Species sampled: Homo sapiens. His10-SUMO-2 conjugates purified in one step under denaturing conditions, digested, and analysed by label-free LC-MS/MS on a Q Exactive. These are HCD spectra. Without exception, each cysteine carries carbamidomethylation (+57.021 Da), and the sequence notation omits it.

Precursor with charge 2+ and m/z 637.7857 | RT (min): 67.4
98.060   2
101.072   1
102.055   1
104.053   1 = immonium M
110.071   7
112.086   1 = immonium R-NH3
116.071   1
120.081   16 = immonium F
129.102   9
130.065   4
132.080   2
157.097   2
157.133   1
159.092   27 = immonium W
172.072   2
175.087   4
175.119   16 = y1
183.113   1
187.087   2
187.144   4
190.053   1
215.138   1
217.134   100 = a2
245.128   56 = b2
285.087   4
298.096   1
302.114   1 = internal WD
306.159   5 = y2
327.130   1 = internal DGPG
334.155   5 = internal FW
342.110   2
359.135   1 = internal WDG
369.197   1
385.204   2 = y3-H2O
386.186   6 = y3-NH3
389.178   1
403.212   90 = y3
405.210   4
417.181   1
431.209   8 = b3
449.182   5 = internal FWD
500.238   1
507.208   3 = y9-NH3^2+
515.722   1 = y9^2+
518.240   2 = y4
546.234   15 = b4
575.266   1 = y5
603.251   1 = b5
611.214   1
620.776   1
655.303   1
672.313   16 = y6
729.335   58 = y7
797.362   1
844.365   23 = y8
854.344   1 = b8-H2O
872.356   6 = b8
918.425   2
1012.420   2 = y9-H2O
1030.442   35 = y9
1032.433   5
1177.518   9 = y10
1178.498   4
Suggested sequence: PFWDGPGDPMR
Chance of being right: 99%
Other contenders: none close
Chemical formula: C58H79N15O16S; Monoisotopic mass: 1273.5550 Da; Mass error: +1.5 ppm; Matched intensity: 87%; Bond coverage: 10 of 10; Source protein: Serine/threonine-protein phosphatase 1 regulatory subunit 10 (PPP1R10, Q96QC0); Residues: 678-688; Species: Homo sapiens; Precursor neutral mass: 1273.557 Da; Order not fixed by the main ion series: none